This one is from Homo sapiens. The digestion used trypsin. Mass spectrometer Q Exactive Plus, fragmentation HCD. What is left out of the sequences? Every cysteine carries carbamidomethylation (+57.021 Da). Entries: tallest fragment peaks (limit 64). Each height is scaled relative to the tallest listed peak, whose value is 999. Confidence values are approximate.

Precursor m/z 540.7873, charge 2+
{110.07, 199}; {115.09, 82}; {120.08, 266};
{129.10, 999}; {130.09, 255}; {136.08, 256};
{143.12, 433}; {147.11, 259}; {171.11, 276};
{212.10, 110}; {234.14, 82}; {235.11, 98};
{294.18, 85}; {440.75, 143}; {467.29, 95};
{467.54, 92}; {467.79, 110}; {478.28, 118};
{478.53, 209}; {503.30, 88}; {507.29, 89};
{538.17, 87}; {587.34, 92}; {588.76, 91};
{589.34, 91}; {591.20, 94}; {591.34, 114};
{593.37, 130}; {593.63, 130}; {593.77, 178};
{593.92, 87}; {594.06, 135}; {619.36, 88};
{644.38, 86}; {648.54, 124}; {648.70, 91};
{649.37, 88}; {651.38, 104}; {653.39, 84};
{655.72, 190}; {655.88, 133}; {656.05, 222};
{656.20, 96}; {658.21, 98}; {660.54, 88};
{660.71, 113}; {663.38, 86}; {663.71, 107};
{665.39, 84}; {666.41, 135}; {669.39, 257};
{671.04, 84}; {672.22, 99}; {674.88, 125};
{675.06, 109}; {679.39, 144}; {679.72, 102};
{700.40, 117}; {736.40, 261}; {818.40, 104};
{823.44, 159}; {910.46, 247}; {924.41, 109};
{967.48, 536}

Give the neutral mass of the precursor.
Take the m/z, subtract 1.00728, multiply what remains by 2, and you get 1079.560 Da.

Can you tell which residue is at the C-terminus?
Lysine [K].

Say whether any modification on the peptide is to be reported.
Modifications to report: none.

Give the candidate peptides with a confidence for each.
LGSSSNLQFK (99%)

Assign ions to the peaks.
120.08 [immonium F] | 129.10 [y1-H2O] | 130.09 [y1-NH3] | 143.12 [a2] | 147.11 [y1] | 171.11 [b2] | 294.18 [y2] | 649.37 [y5] | 736.40 [y6] | 823.44 [y7] | 910.46 [y8] | 967.48 [y9]